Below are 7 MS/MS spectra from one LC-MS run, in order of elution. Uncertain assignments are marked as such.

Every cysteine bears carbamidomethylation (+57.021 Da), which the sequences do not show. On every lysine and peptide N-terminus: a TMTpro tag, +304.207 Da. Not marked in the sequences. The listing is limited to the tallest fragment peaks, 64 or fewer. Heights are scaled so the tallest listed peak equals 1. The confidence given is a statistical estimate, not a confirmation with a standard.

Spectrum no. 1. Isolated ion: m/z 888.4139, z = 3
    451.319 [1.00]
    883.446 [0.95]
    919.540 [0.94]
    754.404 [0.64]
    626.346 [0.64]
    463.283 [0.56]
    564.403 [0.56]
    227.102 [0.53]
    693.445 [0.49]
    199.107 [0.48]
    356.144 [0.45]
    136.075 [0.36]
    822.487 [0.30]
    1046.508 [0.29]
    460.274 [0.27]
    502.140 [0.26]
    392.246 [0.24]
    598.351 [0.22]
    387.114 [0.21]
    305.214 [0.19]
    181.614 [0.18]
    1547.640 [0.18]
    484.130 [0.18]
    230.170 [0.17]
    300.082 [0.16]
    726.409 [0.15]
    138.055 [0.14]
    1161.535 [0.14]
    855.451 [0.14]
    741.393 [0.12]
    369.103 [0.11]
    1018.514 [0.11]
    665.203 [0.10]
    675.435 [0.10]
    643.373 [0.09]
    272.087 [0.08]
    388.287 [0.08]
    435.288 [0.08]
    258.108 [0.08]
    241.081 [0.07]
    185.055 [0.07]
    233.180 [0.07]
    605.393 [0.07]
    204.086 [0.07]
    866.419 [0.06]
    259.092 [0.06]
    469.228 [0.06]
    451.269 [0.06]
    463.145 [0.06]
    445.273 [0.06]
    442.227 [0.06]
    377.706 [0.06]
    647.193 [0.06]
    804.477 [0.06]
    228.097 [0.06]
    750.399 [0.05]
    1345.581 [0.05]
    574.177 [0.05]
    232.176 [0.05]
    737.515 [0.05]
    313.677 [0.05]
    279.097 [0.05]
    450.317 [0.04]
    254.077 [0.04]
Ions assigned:
y1 +K	451.32
y2 +L	564.40
y3 +E	693.45
y4 +E	822.49
y5 +P	919.54
y5²⁺	460.27
b1 +S	392.25
b2 +A	463.28
b3 +Y	626.35
b4 +Q	754.40
b5 +E	883.45
b6 +Y	1046.51
b7 +D	1161.54
y3-H2O	675.44
y4-H2O	804.48
y5-H2O²⁺	451.27
b2-H2O	445.27
b5-NH3	866.42
b9-H3PO4	1345.58
b11-H3PO4	1547.64
a2	435.29
a3	598.35
a4	726.41
a5	855.45
a6	1018.51
int PE-CO	199.11
int PE	227.10
int EE-H2O	241.08
int QE	258.11
int EE	259.09
int YD	279.10
int PEE	356.14
int PEEL	469.23
immonium Y	136.08
intact tag	305.21
Best candidate: SAYQEYDS(ph)DSDVPEELK, 65%; SAYQEYDSDS(ph)DVPEELK, 35%
Same sequence; the site is what is uncertain.

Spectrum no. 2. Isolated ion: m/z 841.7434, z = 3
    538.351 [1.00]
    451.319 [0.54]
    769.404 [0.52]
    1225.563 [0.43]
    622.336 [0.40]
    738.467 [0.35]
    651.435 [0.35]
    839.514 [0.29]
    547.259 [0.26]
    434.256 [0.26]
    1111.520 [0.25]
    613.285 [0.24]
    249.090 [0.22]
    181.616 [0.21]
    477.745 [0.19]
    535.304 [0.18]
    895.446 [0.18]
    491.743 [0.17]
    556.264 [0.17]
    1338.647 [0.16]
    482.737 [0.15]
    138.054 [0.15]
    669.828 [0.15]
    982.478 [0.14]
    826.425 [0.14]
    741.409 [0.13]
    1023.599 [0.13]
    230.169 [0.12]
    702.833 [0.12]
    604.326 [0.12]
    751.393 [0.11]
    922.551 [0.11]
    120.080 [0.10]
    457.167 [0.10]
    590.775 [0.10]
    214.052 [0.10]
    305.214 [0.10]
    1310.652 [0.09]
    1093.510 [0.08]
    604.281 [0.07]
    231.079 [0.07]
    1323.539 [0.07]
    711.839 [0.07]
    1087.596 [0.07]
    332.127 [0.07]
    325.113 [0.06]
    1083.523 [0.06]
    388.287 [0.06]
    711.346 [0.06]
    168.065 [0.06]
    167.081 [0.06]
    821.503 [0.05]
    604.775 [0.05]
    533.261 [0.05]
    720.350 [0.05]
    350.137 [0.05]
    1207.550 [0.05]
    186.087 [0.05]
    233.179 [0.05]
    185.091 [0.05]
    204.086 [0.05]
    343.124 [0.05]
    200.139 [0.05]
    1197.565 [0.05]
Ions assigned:
y1 +K	451.32
y2 +S	538.35
y3 +L	651.44
y4 +S	738.47
y5 +T	839.51
y7 +TM(ox)	1087.60
b1 +E	434.26
b2 +T	535.30
b3 +S	622.34
b4 +F	769.40
b5 +G	826.43
b9	1323.54
y5-H2O	821.50
y6-CH4SO	922.55
y7-CH4SO	1023.60
b3-H2O	604.33
b4-H2O	751.39
b6-H3PO4	895.45
b7-H3PO4	982.48
b8-H3PO4	1111.52
b9-H3PO4	1225.56
b10-H3PO4	1338.65
a4	741.41
int TM(ox)-H2O	231.08
int TM(ox)	249.09
int TM(ox)T-H2O	332.13
int TM(ox)T	350.14
immonium F	120.08
intact tag	305.21
Best candidate: ETSFGS(ph)SENITM(ox)TSLSK, 60%; ETSFGSS(ph)ENITM(ox)TSLSK, 35%
Same sequence; the site is what is uncertain.

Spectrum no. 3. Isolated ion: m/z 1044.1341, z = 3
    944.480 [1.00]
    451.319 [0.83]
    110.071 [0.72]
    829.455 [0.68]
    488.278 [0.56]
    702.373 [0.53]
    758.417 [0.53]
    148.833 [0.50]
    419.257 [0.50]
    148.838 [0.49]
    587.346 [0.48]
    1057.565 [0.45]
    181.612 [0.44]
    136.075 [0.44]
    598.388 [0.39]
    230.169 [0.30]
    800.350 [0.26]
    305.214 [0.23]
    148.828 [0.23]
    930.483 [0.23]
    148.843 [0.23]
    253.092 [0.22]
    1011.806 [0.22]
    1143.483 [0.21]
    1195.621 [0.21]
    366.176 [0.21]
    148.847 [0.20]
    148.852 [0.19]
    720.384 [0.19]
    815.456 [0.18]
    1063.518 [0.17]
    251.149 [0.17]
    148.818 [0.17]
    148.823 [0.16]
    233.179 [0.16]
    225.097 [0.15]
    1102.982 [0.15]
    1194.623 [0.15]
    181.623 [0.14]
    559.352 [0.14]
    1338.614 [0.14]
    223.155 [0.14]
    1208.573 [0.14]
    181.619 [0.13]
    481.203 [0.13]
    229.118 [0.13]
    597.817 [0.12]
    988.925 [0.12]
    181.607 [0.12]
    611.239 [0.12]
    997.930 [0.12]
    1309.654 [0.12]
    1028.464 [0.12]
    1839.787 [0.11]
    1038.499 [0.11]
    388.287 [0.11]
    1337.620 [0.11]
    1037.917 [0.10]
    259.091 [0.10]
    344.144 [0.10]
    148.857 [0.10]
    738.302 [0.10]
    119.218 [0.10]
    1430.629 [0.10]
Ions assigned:
y1 +K	451.32
y2 +F	598.39
y3 +C	758.42
y4 +A	829.46
y5 +D	944.48
y6 +L	1057.57
y7 +H	1194.62
y7²⁺	597.82
y8 +D	1309.65
b1 +N	419.26
b4 +S(ph)VD	800.35
b6 +LD	1028.46
b7 +D	1143.48
b2-H3PO4	488.28
b3-H3PO4	587.35
b4-H3PO4	702.37
b5-H3PO4	815.46
b6-H3PO4	930.48
b8-H3PO4	1208.57
b9-H3PO4	1337.62
int HL-CO	223.16
int DH-CO	225.10
int DL	229.12
int HL	251.15
int DH	253.09
int EE	259.09
int DLD	344.14
int DHL	366.18
int DHLD	481.20
immonium H	110.07
immonium Y	136.08
intact tag	305.21
y7 M+1	1195.62
b9-H3PO4 M+1	1338.61
Best candidate: NS(ph)VDLDDYEEEQDHLDACFK, 99%

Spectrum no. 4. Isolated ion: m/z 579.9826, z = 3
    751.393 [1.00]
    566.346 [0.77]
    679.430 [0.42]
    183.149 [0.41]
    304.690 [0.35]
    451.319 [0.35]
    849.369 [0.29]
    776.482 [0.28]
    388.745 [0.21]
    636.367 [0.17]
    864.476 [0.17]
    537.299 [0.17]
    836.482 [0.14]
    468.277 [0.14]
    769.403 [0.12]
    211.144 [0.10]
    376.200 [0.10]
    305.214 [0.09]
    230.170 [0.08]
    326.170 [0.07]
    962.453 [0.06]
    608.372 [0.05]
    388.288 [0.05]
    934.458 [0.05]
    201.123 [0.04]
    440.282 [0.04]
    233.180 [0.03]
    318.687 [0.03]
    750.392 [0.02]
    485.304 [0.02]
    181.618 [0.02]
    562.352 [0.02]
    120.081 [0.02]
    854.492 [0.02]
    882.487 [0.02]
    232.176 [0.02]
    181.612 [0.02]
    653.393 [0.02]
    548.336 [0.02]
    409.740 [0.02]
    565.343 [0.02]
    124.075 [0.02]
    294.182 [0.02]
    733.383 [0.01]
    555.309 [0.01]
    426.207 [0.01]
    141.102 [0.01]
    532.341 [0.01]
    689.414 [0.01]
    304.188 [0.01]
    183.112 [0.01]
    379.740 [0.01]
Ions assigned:
y1 +K	451.32
y2 +D	566.35
y3 +L	679.43
y4 +P	776.48
y4²⁺	388.75
b1 +Y	468.28
b4 +S(ph)VD	849.37
b5 +I	962.45
y2-H2O	548.34
y4-H2O²⁺	379.74
b2-H3PO4	537.30
b3-H3PO4	636.37
b4-H3PO4	751.39
b5-H3PO4	864.48
a1	440.28
a5	934.46
int IP-CO	183.15
int IP	211.14
int DIP	326.17
intact tag	305.21
Best candidate: YS(ph)VDIPLDK, 99%

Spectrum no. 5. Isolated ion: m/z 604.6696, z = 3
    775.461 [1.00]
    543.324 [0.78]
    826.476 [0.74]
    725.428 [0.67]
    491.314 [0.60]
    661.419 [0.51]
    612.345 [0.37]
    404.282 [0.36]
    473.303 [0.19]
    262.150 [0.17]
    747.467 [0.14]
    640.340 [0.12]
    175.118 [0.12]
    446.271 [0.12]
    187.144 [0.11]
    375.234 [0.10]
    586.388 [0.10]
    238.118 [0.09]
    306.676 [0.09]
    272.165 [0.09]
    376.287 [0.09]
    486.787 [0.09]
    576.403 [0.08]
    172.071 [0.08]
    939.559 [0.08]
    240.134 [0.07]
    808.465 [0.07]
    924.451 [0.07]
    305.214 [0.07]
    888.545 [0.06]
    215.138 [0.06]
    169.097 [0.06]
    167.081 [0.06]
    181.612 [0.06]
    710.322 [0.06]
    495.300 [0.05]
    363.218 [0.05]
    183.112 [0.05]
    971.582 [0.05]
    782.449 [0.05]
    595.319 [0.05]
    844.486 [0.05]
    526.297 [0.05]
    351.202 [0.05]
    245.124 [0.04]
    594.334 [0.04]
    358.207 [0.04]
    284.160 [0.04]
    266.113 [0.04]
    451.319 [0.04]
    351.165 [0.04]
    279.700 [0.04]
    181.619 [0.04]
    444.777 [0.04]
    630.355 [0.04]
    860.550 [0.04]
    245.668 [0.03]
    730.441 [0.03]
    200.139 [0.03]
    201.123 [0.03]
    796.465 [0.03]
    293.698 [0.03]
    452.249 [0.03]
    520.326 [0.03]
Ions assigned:
y1 +R	175.12
y2 +S	262.15
y3 +I	375.23
y4 +A	446.27
y5 +P	543.32
y5²⁺	272.17
y6 +S(ph)	710.32
y8 +TL	924.45
b1 +V	404.28
b2 +S	491.31
b4 +IG	661.42
b5 +N	775.46
b6 +I	888.55
y2-NH3	245.12
y3-NH3	358.21
y5-NH3	526.30
y6-H3PO4	612.35
y6-H3PO4²⁺	306.68
y7-H3PO4	725.43
y7-H3PO4²⁺	363.22
y8-H3PO4	826.48
y9-H3PO4	939.56
b2-H2O	473.30
b3-H2O	586.39
b7-H2O	971.58
a1	376.29
a3	576.40
a5	747.47
a6	860.55
int PA	169.10
int GN	172.07
int SI-H2O	183.11
int IT-CO	187.14
int SI	201.12
int IT	215.14
intact tag	305.21
Best candidate: VSIGNITLS(ph)PAISR, 99%

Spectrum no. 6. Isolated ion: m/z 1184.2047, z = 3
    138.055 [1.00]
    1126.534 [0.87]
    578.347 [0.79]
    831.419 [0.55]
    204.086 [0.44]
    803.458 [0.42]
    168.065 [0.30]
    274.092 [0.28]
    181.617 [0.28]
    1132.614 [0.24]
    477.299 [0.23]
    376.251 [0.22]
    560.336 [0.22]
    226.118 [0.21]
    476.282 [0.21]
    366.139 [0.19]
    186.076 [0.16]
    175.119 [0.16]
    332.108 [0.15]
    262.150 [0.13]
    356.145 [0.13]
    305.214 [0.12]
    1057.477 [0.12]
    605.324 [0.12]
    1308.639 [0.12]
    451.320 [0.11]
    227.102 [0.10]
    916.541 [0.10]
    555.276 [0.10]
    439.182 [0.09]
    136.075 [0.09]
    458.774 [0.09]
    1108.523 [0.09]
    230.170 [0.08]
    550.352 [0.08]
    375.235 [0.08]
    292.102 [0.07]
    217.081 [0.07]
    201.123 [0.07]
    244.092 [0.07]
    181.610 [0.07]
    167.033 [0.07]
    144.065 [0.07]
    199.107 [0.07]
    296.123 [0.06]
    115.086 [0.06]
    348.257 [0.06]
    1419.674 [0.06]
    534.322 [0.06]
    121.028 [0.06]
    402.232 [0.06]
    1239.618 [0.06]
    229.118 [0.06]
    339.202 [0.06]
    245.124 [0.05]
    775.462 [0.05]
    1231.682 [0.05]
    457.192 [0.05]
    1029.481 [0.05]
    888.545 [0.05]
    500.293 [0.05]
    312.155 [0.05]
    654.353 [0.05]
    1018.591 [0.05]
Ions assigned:
y1 +R	175.12
y2 +S	262.15
y3 +L	375.24
y4 +T	476.28
y5 +E	605.32
y7 +PE	831.42
b1 +A	376.25
b2 +T	477.30
b3 +T	578.35
b5 +PQ	803.46
b6 +L	916.54
b8 +TD	1132.61
b9 +V	1231.68
y2-NH3	245.12
y9-H3PO4	1029.48
y10-H3PO4	1126.53
y11-H3PO4	1239.62
b3-H2O	560.34
a1	348.26
a3	550.35
a5	775.46
a6	888.55
int TP	199.11
int LS	201.12
int TD	217.08
int PQ	226.12
int EP	227.10
int DL	229.12
int DQ	244.09
int SED	332.11
int PQL	339.20
int EPE	356.15
int PEET	457.19
int PQLTD	555.28
intact tag	305.21
Best candidate: ATTPQLTDVSEDLDQQS(ph)LPS(ph)EPEETLSR, 65%; ATTPQLTDVS(ph)EDLDQQSLPS(ph)EPEETLSR, 35%
Same sequence; the site is what is uncertain.

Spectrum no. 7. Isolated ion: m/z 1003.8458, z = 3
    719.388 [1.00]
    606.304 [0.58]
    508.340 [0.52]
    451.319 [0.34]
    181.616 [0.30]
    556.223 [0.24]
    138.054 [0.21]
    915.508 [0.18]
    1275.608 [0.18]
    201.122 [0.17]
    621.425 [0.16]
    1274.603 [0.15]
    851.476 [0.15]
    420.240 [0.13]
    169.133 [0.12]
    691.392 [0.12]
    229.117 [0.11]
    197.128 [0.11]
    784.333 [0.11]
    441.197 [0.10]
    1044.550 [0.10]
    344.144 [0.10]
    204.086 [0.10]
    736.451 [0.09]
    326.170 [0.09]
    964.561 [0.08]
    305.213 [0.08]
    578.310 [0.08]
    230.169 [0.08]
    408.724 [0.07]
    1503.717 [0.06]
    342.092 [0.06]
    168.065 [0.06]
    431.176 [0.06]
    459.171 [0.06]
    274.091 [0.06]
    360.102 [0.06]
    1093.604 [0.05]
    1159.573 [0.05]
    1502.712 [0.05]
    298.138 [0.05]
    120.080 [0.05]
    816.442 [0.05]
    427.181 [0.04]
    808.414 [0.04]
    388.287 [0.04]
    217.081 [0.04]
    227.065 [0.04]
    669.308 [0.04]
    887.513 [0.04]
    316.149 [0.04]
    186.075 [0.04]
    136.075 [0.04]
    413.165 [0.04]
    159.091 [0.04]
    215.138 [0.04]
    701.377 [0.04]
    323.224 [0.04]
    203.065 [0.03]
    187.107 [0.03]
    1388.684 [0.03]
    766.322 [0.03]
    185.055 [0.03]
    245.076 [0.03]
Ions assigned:
y1 +K	451.32
y2 +G	508.34
y3 +L	621.43
y4 +D	736.45
y5 +D	851.48
y6 +L	964.56
y7 +E	1093.60
b1 +D	420.24
b3 +GE	606.30
b4 +L	719.39
b5 +P	816.44
b6 +V	915.51
b7 +E	1044.55
b8 +D	1159.57
b9 +D	1274.60
b11 +ID	1502.71
b4-H2O	701.38
a3	578.31
a4	691.39
a6	887.51
int PV-CO	169.13
int SD-H2O	185.06
int PV	197.13
int LS	201.12
int SD	203.07
int ED-CO	217.08
int ED-H2O	227.07
int VE	229.12
int ED	245.08
int DLS-H2O	298.14
int DLS	316.15
int PVE	326.17
int EDD-H2O	342.09
int VED	344.14
int EDD	360.10
int DLSD	431.18
int PVED	441.20
int VEDD	459.17
int PVEDD	556.22
int PVEDDI	669.31
intact tag	305.21
b9 M+1	1275.61
b11 M+1	1503.72
Best candidate: DGELPVEDDIDLSDVELDDLGK, 99%

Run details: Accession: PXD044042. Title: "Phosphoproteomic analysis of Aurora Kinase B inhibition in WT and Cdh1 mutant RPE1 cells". The sample material stems from Homo sapiens. Experimental condition: strain: RPE1; material: cells; tmt mix: wild type and Cdh1 mutant, barasertib and untreated. Protein cleavage by trypsin. Mass spectrometer: Orbitrap Eclipse. Fragmentation method: HCD.